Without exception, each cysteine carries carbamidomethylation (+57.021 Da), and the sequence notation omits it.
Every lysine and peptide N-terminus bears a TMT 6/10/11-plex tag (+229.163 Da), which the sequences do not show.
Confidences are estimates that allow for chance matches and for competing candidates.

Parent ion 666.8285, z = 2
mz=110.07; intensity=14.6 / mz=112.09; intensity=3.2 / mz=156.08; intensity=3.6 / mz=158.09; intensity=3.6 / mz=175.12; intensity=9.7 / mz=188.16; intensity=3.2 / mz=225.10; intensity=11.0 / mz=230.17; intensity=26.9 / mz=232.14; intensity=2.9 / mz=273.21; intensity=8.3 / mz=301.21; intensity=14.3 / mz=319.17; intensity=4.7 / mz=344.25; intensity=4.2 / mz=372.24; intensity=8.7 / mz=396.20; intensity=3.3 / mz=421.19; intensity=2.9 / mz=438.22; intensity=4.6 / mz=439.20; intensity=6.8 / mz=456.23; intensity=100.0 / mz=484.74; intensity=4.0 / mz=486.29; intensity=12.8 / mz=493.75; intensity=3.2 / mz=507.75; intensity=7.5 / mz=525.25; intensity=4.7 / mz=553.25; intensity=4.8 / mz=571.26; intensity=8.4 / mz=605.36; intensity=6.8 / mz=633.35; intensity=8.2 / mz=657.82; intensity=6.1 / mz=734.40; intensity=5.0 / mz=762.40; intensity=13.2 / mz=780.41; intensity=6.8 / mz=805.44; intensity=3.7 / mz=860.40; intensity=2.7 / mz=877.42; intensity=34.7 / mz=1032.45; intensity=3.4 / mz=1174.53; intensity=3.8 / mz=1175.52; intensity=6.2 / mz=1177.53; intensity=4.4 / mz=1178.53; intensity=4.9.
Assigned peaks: 110.07 imm H, 112.09 imm R-NH3, 158.09 y1-NH3, 175.12 y1, 225.10 internal HS, 230.17 tag ion, 232.14 y2, 273.21 a1, 301.21 b1, 319.17 y3, 344.25 a2, 372.24 b2, 438.22 y4-H2O, 439.20 y4-NH3, 456.23 y4, 486.29 b3, 507.75 b7^2, 553.25 y5-H2O, 571.26 y5, 605.36 a4, 633.35 b4, 657.82 precursor-H2O^2, 734.40 a5, 762.40 b5, 860.40 b6-NH3, 877.42 b6, 1032.45 y9
Sequence: AANFEN[Deamidated]HSGR, probability 99%
Theoretical neutral mass: 1331.6421 Da | Precursor mass error: +0.2 ppm | Explained intensity: 86% | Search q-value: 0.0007 | From protein: Vinculin (Vcl, P85972) | Residues whose order the peaks leave open: none

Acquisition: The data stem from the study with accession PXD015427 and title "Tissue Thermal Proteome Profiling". This sample is of Rattus norvegicus origin. Peptides were generated by digestion with trypsin. How were the spectra acquired? On Q Exactive, using HCD.